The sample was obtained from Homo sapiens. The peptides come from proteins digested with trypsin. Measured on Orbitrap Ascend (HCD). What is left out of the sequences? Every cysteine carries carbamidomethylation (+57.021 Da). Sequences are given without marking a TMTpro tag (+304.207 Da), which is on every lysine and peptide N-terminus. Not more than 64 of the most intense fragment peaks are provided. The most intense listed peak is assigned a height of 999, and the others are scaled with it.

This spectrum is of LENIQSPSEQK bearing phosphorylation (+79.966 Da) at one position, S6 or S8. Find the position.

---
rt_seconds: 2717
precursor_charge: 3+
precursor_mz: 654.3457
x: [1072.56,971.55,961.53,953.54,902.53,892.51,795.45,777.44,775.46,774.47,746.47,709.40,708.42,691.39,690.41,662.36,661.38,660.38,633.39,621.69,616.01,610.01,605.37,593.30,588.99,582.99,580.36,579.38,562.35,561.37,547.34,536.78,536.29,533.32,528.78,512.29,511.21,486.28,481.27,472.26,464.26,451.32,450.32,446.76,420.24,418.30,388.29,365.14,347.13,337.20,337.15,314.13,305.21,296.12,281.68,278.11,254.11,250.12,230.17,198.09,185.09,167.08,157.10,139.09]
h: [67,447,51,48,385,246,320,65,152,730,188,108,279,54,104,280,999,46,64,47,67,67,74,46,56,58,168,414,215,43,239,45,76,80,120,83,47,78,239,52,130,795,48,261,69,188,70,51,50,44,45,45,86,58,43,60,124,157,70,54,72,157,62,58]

So it is S6: LENIQS[Phospho]PSEQK. Localization to S6 is in line with y5(2+) at 446.76, y4 at 795.45 and y5 at 892.51; localization to S8 is not.

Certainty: confident, 99%
Interpreted peaks:
m/z 157.10: PS-28 internal
m/z 167.08: PS-18 internal
m/z 185.09: PS internal
m/z 281.68: y2-17(2+)
m/z 296.12: PSE-18 internal
m/z 305.21: cleaved tag
m/z 314.13: PSE internal
m/z 418.30: b1
m/z 446.76: y5(2+)
m/z 451.32: y1
m/z 481.27: y6-98(2+)
m/z 547.34: b2
m/z 561.37: y2-18
m/z 562.35: y2-17
m/z 579.38: y2
m/z 621.69: parent-98(3+)
m/z 633.39: a3
m/z 661.38: b3
m/z 690.41: y3-18
m/z 691.39: y3-17
m/z 708.42: y3
m/z 746.47: a4
m/z 774.47: b4
m/z 777.44: y4-18
m/z 795.45: y4
m/z 892.51: y5
m/z 902.53: b5
m/z 961.53: y6-98
m/z 971.55: b6-98